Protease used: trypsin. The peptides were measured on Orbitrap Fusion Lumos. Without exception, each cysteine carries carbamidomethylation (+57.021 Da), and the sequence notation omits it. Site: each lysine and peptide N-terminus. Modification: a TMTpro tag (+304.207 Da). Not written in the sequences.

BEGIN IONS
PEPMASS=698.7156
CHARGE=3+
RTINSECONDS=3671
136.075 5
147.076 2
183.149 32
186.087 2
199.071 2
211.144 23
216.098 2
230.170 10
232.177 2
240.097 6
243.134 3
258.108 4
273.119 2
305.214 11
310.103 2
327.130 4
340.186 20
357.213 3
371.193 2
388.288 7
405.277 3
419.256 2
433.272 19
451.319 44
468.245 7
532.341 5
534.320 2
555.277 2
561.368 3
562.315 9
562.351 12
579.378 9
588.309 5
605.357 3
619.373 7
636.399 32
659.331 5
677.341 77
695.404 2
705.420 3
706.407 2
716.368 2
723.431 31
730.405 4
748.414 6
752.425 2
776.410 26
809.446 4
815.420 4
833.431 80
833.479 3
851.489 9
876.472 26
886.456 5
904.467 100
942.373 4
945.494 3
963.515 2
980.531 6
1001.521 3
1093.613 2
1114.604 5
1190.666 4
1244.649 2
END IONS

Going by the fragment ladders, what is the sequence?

Precursor m/z 698.7156, charge 3+, neutral mass 2093.125 Da.

y series (read from the C-terminus; start 19.018, water plus a proton):
y1 451.319: +432.301 = K(+304.21)
y2 579.378: +128.059 = Q
y3 636.399: +57.021 = G
y4 723.431: +87.032 = S
y5 851.489: +128.058 = Q
y6 980.531: +129.042 = E
y7 1093.613: +113.082 = L/I
y8 1190.666: +97.053 = P
How far from the last y ion to MH+? 903.47 = unidentified residues

The b ions, taken from the N-terminus, build up from a proton (1.007):
b1 433.272: +432.265 = Q with the terminal +304.21
b2 562.315: +129.043 = E
b3 677.341: +115.026 = D
b4 776.410: +99.069 = V
b5 833.431: +57.021 = G
b6 904.467: +71.036 = A
b7 1001.521: +97.054 = P
b8 1114.604: +113.083 = L/I

Peptide: QEDVGAPLEQSGQK | calculated mass: 2093.125 Da. The mass differences alone cannot distinguish L from I.

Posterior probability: 99%
Peak assignments: 904.47 = b6; 833.43 = b5; 677.34 = b3; 451.32 = y1; 636.40 = y3; 183.15 = internal PL-CO; 723.43 = y4; 876.47 = a6; 776.41 = b4; 211.14 = internal PL; 340.19 = internal PLE; 433.27 = b1; 562.35 = y2-NH3; 305.21 = tag ion; 562.32 = b2; 851.49 = y5; 579.38 = y2; 468.25 = internal PLEQ; 619.37 = y3-NH3; 240.10 = internal EQ-H2O; 748.41 = a4; 980.53 = y6; 1114.60 = b8; 886.46 = b6-H2O; 659.33 = b3-H2O; 815.42 = b5-H2O; 258.11 = internal EQ; 1190.67 = y8; 1001.52 = b7; 405.28 = a1; 243.13 = internal LE; 833.48 = y5-H2O; 561.37 = y2-H2O; 705.42 = y4-H2O; 706.41 = y4-NH3; 534.32 = a2; 273.12 = internal QSG; 1093.61 = y7; 555.28 = internal PLEQS; 371.19 = internal LEQ; 216.10 = internal QS; 186.09 = internal GQ